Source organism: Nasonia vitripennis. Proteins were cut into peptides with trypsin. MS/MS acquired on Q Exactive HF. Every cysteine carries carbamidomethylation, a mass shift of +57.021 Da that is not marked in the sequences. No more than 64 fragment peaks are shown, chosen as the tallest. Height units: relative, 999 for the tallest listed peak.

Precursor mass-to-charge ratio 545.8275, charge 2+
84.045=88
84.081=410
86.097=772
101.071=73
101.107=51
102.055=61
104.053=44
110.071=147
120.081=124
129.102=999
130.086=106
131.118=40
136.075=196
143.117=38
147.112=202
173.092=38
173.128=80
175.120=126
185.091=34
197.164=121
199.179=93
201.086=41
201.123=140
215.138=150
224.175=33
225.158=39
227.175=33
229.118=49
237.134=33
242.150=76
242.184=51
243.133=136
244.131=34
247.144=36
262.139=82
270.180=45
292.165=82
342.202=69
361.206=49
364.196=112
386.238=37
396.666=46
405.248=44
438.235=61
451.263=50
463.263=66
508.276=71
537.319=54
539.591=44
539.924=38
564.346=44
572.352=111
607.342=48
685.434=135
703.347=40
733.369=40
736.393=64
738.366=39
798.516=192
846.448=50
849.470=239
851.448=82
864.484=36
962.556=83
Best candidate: KILEVFVDK 99%
Mods: none; Calculated mass: 1089.6434 Da; Precursor error: -2.7 ppm; Intensity explained: 54%; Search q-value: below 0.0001; From protein: Uncharacterized protein (A0A7M7T8T3); Location: 208-216; Organism: Nasonia vitripennis; Observed mass: 1089.640 Da
Ions assigned: {"147.11": "y1+ +K", "262.14": "y2+ +D", "361.21": "y3+ +V", "508.28": "y4+ +F", "607.34": "y5+ +V", "736.39": "y6+ +E", "849.47": "y7+ +L", "962.56": "y8+ +I", "242.18": "b2+ +KI", "129.10": "y1-H2O+", "130.09": "y1-NH3+", "244.13": "y2-H2O+", "224.18": "b2-H2O+", "225.16": "b2-NH3+", "101.11": "a1+", "537.32": "prec-NH3++", "342.20": "int. LEV", "84.05": "imm(E-H2O)", "84.08": "imm(K-NH3)", "86.10": "imm(L/I)", "102.06": "imm(E)", "120.08": "imm(F)"}